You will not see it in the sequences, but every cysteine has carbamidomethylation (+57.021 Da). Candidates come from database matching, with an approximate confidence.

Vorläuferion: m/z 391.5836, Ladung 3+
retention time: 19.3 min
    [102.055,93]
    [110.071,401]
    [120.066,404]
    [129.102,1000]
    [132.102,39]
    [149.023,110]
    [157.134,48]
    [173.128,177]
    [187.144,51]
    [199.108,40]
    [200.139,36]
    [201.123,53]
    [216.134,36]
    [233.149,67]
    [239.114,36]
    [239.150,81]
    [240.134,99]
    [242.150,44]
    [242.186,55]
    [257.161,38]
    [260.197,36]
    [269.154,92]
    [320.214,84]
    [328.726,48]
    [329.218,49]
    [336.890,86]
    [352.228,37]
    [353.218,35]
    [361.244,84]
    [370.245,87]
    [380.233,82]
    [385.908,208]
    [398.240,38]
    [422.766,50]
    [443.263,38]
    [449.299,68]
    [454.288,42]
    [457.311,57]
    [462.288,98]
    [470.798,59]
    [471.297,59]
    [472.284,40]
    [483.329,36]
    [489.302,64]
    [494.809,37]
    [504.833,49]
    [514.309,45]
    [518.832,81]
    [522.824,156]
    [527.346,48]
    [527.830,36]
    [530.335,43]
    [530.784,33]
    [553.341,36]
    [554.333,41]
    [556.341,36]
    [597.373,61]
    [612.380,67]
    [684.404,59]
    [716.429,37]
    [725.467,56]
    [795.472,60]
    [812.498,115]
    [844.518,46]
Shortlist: {"KSIKNIQKIT": 0.99}
Modified residues: none
Formula: C52H97N15O15
Mass error: +0.1 ppm
Matched intensity: 40%
Bond coverage: 8 of 9
From protein: ATP synthase F(1) complex subunit gamma, mitochondrial (ATP5F1C, P36542)
Organism: Homo sapiens
Observed mass: 1171.729 Da
Specificity: one end was not made by the enzyme
Interpreted peaks: y1-H2O (102.06); y1 (120.07); b2-NH3 (199.11); b2 (216.13); y2 (233.15); b3 (329.22); y3 (361.24); internal IQK (370.25); parent-NH3³⁺ (385.91); b7-NH3²⁺ (398.24); y7²⁺ (422.77); internal SIKN (443.26); b4 (457.31); b8-NH3²⁺ (462.29); b8²⁺ (470.80); y4-H2O (471.30); internal IQKI (483.33); y4 (489.30); y9-NH3²⁺ (514.31); b9-NH3²⁺ (518.83); y9²⁺ (522.82); b9²⁺ (527.35); b5-H2O (553.34); b5-NH3 (554.33); y6 (716.43); b7-NH3 (795.47); b7 (812.50); y7 (844.52)

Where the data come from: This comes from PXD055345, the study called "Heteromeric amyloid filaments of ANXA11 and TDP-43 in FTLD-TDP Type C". Species of origin: Homo sapiens. Experimental condition: material: prefrontal cortex, sarkosyl-insoluble filament extract; clinical group: FTLD-TDP type C; extract: sarkosyl-insoluble, chymotrypsin digest; fraction: 4. Enzyme used for proteolysis: chymotrypsin. Spectra were recorded on Q Exactive Plus using HCD fragmentation.